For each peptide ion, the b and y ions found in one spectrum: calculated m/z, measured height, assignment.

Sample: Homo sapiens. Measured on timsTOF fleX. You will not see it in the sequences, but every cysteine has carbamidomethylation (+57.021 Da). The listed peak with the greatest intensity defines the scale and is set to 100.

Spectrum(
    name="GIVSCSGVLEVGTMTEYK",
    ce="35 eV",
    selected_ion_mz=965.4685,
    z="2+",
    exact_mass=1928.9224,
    productMz=[439.219,517.244,540.266,661.297,671.307,760.366,772.355,829.376,873.450,928.444,1002.492,1057.487,1101.561,1158.582,1170.571,1259.630,1269.640,1413.693,1620.761],
    I=[72,48,86,63,44,85,36,76,52,100,57,9,70,52,40,48,20,48,50],
    ion=["y3","b5","y4","b7","y5","b8","y6","y7","b9","y8","b10","y9","b11","b12","y10","b13","y11","y13","b16"]
)

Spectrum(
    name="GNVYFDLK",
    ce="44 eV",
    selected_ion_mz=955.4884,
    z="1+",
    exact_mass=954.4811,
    productMz=[271.140,522.292,685.356,696.299,809.383,898.467],
    I=[26,100,43,52,52,12],
    ion=["b3","y4","y5","b6","b7","y7"]
)

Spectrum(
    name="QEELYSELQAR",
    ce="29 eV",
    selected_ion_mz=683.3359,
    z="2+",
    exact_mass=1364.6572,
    productMz=[258.108,374.215,387.151,487.299,500.235,616.341,663.298,703.373,750.330,866.437,879.373,979.521,1108.563,1120.516],
    I=[47,73,33,73,100,66,40,59,80,57,60,66,35,26],
    ion=["b2","y3","b3","y4","b4","y5","b5","y6","b6","y7","b7","y8","y9","b9"]
)

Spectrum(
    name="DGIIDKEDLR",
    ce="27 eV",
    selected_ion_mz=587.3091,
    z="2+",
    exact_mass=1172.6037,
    productMz=[286.140,288.203,532.273,660.367,775.394,886.415,888.479,999.499],
    I=[21,80,48,52,100,88,43,20],
    ion=["b3","y2","y4","y5","y6","b8","y7","b9"]
)

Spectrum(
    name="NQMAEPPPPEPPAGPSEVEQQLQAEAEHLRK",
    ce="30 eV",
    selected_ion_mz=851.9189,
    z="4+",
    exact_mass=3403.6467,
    productMz=[374.149,445.186,574.229,671.282,768.334,865.387,1091.483,1157.593,1188.535,1194.659,1270.641,1319.167],
    I=[10,33,67,72,57,100,49,20,45,57,72,80],
    ion=["b3","b4","b5","b6","b7","b8","b10","y21 2+","b11","y10","y23 2+","y24 2+"]
)

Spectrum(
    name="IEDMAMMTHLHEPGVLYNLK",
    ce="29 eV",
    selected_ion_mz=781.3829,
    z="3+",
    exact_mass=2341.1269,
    productMz=[243.134,358.161,452.269,489.201,537.303,560.238,585.319,655.788,691.279,710.391,720.309,749.456,822.319,826.435,891.955,903.530,927.474,992.994,1032.572,1050.507,1115.029,1169.631,1310.569],
    I=[29,41,39,49,33,30,27,100,16,39,48,40,18,91,32,73,49,93,21,41,40,15,39],
    ion=["b2","b3","y8 2+","b4","y4","b5","y10 2+","b11 2+","b6","y12 2+","b12 2+","y6","b7","y14 2+","y15 2+","y8","y16 2+","y17 2+","y9","y18 2+","y19 2+","y10","b11"]
)

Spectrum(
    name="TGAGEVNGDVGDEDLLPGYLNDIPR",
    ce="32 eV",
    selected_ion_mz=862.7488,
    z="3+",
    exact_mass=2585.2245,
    productMz=[272.172,385.256,416.178,500.283,515.246,522.777,579.319,614.326,727.410,801.337,890.473,900.406,947.495,957.427,1044.547,1072.454,1150.556,1157.631,1179.066,1201.497,1316.524,1429.608,1542.692,1639.745],
    I=[22,24,45,21,40,100,84,22,26,25,42,33,38,21,84,20,25,14,30,19,65,25,19,5],
    ion=["y2","y3","b5","y4","b6","y9 2+","y10 2+","y5","y6","b9","y7","b10","y8","b11","y9","b12","y21 2+","y10","y22 2+","b13","b14","b15","b16","b17"]
)